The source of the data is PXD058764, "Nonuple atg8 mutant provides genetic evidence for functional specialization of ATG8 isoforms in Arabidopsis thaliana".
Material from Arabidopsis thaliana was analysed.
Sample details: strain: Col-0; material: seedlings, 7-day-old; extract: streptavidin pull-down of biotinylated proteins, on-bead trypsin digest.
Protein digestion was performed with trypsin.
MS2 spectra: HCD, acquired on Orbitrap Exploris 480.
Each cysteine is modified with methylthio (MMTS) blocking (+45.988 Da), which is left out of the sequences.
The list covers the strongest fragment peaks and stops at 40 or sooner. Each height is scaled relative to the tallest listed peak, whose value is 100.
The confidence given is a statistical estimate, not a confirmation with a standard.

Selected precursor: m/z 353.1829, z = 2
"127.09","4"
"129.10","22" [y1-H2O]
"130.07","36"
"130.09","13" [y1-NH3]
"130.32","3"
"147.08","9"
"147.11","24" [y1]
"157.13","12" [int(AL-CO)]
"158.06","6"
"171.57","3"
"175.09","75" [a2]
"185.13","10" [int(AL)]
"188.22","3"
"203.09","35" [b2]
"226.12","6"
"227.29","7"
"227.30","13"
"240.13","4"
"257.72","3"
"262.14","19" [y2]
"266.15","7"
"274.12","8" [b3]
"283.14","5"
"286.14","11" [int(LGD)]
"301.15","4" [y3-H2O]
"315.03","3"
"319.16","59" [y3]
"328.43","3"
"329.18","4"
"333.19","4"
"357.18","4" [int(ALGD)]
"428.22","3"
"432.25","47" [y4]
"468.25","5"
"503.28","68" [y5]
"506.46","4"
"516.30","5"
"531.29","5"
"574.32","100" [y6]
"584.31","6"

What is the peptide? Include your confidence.
MAALGDK - very high, 99%